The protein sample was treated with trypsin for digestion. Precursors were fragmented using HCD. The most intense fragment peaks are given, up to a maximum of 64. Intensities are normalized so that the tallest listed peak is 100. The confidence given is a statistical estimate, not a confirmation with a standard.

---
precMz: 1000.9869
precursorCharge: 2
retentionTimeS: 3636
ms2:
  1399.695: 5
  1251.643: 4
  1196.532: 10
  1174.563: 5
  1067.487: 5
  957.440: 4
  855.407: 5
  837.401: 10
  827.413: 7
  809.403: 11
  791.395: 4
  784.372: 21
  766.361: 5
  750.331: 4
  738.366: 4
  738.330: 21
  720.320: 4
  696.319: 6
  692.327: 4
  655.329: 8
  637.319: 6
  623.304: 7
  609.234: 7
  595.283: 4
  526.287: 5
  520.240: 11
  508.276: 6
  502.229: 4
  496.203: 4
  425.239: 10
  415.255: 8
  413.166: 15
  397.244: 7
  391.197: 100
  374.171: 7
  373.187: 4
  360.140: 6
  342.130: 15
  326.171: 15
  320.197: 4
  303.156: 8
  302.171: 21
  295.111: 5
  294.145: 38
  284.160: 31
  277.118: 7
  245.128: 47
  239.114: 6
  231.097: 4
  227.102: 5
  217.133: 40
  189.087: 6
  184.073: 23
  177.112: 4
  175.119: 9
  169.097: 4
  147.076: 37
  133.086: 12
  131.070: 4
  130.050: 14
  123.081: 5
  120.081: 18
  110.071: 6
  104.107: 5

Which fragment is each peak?
120.081 = immonium F, 130.050 = y1-NH3, 147.076 = y1, 169.097 = internal AP, 189.087 = b2, 217.133 = internal PF-CO, 227.102 = internal PE, 231.097 = internal TE, 245.128 = internal PF, 277.118 = y2-NH3, 284.160 = b3-H2O, 294.145 = y2, 302.171 = b3, 326.171 = internal PLD, 342.130 = internal PED, 360.140 = internal TEE, 373.187 = y3-H2O, 374.171 = y3-NH3, 391.197 = y3, 397.244 = b4-H2O, 413.166 = internal PEDA, 415.255 = b4, 425.239 = internal PLDV, 502.229 = y4-H2O, 520.240 = y4, 526.287 = internal PLDVT, 623.304 = internal PEDAPL, 655.329 = internal PLDVTE, 738.366 = b7-H2O, 750.331 = y6, 809.403 = b8-H2O, 827.413 = b8, 1174.563 = y10, 1251.643 = b12

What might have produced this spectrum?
{"TSILPEDAPLDVTEEPFQ": 0.99}

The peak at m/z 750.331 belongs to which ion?
mz=750.331; ion=y6; description=the last 6 residues (TEEPFQ), charge 1+

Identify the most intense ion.
That peak, m/z 391.197, is y3: the last 3 residues (PFQ), charge 1+.

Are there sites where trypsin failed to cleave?
Count: 0.

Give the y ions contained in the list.
y1, y2, y3, y4, y6 and y10.